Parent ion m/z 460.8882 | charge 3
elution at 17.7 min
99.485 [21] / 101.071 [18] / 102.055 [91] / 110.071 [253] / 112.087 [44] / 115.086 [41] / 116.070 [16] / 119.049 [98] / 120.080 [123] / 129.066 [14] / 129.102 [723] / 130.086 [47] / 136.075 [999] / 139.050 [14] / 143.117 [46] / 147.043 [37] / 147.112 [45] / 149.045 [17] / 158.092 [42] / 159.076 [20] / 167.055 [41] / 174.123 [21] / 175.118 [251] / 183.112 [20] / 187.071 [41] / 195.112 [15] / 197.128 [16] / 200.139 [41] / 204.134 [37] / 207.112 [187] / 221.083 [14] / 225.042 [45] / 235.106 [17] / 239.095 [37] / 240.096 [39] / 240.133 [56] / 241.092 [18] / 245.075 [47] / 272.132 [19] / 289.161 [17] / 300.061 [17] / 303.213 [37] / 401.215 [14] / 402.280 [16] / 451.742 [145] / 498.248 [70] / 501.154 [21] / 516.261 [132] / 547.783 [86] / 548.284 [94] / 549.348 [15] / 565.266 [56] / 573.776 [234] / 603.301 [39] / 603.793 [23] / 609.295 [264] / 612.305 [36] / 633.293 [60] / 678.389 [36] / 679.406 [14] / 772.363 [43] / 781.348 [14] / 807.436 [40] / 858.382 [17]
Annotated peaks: imm. E = 102.055, imm. R-NH3 = 112.087, imm. Y = 136.075, y_1-NH3 = 158.092, int(AD-CO) = 159.076, y_1 = 175.118, int(AD) = 187.071, a_2 = 207.112, b_2 = 235.106, int(DE) = 245.075, y_2-NH3 = 272.132, y_2 = 289.161, y_7(2+) = 451.742, y_8(2+) = 516.261, y_9-NH3(2+) = 565.266, y_9(2+) = 573.776, y_10(2+) = 609.295, y_5 = 633.293, y_6-NH3 = 772.363
Ranking:
1. YADELRD(cam)TANR (confidence 0.70)
2. none of these (confidence 0.30)
Observed mass: 1379.643 Da

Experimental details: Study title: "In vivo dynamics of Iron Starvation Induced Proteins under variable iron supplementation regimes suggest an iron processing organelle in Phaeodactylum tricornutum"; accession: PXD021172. The analysed material came from Phaeodactylum tricornutum. The sample: material: cells. Proteins were cut into peptides with trypsin. MS instrument: Q Exactive Plus.